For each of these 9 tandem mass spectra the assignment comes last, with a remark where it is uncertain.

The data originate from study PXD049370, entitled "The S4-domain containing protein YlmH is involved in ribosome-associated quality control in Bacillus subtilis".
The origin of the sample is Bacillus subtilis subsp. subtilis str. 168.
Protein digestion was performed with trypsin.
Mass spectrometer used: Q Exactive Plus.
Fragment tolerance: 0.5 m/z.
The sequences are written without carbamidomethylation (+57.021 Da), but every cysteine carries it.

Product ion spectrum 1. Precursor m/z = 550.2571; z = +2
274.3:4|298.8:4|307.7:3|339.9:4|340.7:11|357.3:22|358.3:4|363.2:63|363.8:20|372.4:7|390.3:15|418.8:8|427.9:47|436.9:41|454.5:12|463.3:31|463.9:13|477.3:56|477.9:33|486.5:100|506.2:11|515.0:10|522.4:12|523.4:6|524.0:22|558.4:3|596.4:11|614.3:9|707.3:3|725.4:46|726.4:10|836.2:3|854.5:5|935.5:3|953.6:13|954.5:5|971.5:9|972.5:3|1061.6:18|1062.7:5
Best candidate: unassigned
Observed mass: 1098.500 Da

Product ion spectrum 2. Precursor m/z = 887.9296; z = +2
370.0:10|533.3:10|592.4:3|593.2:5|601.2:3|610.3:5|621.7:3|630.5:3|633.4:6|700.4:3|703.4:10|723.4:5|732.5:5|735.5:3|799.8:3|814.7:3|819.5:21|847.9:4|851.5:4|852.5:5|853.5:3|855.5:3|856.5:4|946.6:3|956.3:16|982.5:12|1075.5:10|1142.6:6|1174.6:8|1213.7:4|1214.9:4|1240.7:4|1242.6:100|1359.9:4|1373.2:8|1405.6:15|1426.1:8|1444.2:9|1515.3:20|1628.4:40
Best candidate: unidentified
Observed mass: 1773.845 Da

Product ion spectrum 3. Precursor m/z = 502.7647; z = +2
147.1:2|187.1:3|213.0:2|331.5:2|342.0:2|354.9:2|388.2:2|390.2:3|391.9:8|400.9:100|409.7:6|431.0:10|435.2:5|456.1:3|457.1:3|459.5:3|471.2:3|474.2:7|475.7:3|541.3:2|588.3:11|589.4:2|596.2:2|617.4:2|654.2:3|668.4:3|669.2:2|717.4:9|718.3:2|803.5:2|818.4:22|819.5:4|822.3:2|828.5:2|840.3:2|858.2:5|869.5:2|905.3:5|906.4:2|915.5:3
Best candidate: VSTEEQAIK (fairly confident, 90%)
Modifications: none
Protein match: Putative DNA recombinase (cisA, P17867)
Observed mass: 1003.515 Da
Fragment annotation:
m/z 400.9: y7-H2O(2+)
m/z 818.4: y7
m/z 588.3: y5
m/z 717.4: y6
m/z 409.7: y7(2+)
m/z 905.3: y8
m/z 819.5: y7+i
m/z 187.1: b2
m/z 718.3: y6+i
m/z 147.1: y1
m/z 589.4: y5+i
m/z 906.4: y8+i

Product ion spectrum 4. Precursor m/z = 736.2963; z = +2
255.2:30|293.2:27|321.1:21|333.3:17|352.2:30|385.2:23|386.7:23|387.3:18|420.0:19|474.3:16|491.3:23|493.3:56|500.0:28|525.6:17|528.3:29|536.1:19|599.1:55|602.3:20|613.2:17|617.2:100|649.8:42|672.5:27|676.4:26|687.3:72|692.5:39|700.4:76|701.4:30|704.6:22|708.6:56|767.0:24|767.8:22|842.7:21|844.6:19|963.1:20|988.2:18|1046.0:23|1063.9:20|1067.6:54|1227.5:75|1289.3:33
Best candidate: unknown
Observed mass: 1470.578 Da

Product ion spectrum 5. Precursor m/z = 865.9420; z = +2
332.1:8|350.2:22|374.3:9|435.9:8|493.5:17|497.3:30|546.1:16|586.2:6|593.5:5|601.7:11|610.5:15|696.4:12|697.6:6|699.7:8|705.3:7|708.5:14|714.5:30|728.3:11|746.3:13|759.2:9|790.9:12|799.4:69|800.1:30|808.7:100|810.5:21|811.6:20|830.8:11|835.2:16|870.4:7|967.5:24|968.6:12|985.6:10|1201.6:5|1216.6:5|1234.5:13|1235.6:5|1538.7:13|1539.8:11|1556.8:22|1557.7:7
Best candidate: none found
Observed mass: 1729.869 Da

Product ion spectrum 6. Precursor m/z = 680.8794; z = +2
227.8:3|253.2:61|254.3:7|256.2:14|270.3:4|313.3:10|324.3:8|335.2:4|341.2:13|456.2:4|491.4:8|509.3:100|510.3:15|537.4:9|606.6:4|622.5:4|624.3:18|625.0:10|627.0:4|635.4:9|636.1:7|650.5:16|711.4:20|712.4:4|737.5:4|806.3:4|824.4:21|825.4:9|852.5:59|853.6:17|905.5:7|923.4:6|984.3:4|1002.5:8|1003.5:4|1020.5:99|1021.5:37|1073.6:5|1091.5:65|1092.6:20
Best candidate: ININGLNISGFAK (tentative, 45%)
Observed mass: 1359.744 Da
Fragment annotation:
m/z 509.3: y5
m/z 1020.5: y10
m/z 852.5: b8
m/z 1021.5: y10+i
m/z 824.4: a8
m/z 711.4: a7
m/z 624.3: y12(2+)
m/z 853.6: b8+i
m/z 510.3: y5+i
m/z 341.2: b3
m/z 313.3: a3
m/z 1002.5: y10-H2O
m/z 324.3: b3-NH3

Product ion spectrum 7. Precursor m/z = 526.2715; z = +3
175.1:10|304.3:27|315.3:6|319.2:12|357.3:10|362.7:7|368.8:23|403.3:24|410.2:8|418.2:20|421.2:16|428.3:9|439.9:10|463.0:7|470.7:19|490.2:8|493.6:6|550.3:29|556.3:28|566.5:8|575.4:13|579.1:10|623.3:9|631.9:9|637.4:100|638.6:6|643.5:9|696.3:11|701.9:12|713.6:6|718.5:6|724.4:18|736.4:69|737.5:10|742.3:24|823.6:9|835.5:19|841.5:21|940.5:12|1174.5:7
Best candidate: unassigned
Observed mass: 1575.793 Da

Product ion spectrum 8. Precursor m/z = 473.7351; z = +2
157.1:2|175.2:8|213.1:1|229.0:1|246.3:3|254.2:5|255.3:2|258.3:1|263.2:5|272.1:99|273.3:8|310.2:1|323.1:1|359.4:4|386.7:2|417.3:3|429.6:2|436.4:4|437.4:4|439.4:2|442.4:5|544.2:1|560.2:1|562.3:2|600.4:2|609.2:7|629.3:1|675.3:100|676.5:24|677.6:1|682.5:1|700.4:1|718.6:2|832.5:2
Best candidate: LPEGYDPR (tentative, 55%)
Observed mass: 945.456 Da
Fragment annotation:
m/z 675.3: b6
m/z 272.1: y2
m/z 676.5: b6+i
m/z 175.2: y1
m/z 254.2: y2-H2O
m/z 417.3: y7(2+)

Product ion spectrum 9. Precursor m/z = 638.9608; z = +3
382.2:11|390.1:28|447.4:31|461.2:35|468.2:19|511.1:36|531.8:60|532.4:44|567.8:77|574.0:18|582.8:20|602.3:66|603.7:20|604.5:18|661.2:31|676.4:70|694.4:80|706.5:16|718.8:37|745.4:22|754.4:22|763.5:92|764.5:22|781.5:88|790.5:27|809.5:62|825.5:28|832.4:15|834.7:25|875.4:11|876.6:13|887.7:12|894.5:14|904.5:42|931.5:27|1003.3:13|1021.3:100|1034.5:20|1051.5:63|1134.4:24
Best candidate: none found
Observed mass: 1913.861 Da